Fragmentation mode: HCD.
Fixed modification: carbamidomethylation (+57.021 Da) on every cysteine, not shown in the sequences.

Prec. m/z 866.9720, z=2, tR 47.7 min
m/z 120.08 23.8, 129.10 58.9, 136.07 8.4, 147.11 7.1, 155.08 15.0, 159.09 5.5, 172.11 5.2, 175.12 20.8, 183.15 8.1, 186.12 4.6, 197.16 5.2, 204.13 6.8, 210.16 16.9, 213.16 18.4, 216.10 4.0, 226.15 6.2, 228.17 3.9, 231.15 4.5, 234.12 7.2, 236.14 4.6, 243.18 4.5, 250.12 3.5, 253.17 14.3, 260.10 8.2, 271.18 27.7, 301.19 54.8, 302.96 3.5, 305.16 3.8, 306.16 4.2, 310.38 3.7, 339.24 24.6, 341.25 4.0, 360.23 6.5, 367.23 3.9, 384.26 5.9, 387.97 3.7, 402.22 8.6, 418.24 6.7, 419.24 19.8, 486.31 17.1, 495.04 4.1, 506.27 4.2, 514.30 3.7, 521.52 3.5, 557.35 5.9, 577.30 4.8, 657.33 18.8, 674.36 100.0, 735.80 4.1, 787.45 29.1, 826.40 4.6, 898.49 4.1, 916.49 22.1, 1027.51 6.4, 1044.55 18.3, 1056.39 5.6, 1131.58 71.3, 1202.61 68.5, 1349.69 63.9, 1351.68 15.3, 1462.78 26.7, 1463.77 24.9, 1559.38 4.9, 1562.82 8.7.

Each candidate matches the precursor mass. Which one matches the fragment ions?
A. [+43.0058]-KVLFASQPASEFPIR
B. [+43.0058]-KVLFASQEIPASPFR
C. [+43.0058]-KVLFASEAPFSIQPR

Answer: B ([+43.0058]-KVLFASQEIPASPFR).

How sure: near certain, 99%
Annotation: immonium F (120.08); b(1)+ (172.11); y(1)+ (175.12); int. VL (213.16); int. SQ (216.10); a(2)+ (243.18); b(2)-H2O+ (253.17); b(2)+ (271.18); y(2)-NH3+ (305.16); int. VLF (360.23); b(3)-NH3+ (367.23); b(3)+ (384.26); y(3)-NH3+ (402.22); y(3)+ (419.24); y(4)+ (506.27); b(4)-NH3+ (514.30); y(6)-NH3+ (657.33); y(6)+ (674.36); y(7)+ (787.45); y(8)+ (916.49); y(9)-NH3+ (1027.51); y(9)+ (1044.55); y(10)+ (1131.58); y(11)+ (1202.61); y(12)+ (1349.69)